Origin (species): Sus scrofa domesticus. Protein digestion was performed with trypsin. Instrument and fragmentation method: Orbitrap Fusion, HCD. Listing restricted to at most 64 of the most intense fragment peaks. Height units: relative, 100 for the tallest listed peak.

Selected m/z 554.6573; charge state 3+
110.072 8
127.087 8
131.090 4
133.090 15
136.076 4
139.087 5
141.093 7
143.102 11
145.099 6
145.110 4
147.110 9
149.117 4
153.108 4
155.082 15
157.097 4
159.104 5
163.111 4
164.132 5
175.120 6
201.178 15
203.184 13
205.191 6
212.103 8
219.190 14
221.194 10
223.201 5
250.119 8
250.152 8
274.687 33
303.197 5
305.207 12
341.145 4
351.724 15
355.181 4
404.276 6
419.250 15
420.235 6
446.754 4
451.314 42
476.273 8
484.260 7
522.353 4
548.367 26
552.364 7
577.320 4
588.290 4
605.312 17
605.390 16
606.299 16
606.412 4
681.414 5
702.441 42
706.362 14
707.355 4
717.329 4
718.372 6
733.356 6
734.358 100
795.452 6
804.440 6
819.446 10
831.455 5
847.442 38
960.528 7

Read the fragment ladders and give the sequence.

The precursor appears at m/z 554.6573 with charge 3+; its neutral mass is 1660.950 Da.

y fragments, read from the C-terminus, starting with one water and one proton (19.018):
y1 451.314: +432.296 = K(+304.21)
y2 548.367: +97.053 = P
y3 605.390: +57.023 = G
y4 702.441: +97.051 = P
From the last y ion up to MH+: 959.52 = unidentified residues

Starting from a proton (1.007), the b series reads from the N-terminus:
b1 419.250: +418.243 = N with the terminal +304.21
b2 476.273: +57.023 = G
b3 605.312: +129.039 = E
b4 734.358: +129.046 = E
b5 847.442: +113.084 = L/I
b6 960.528: +113.086 = L/I

The sequence assigned to this spectrum is (itraq8)-NGEEIIPGPK(itraq8), and its computed mass is 1660.961 Da. The ladders do not distinguish L from I.

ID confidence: 99%
Labelled peaks: 451.314 (y1); 548.367 (y2); 274.687 (y2^2); 605.390 (y3); 303.197 (y3^2); 702.441 (y4); 351.724 (y4^2); 419.250 (b1); 476.273 (b2); 605.312 (b3); 734.358 (b4); 847.442 (b5); 960.528 (b6); 588.290 (b3-NH3); 717.329 (b4-NH3); 577.320 (a3); 706.362 (a4); 819.446 (a5); 127.087 (int. PG-CO); 155.082 (int. PG)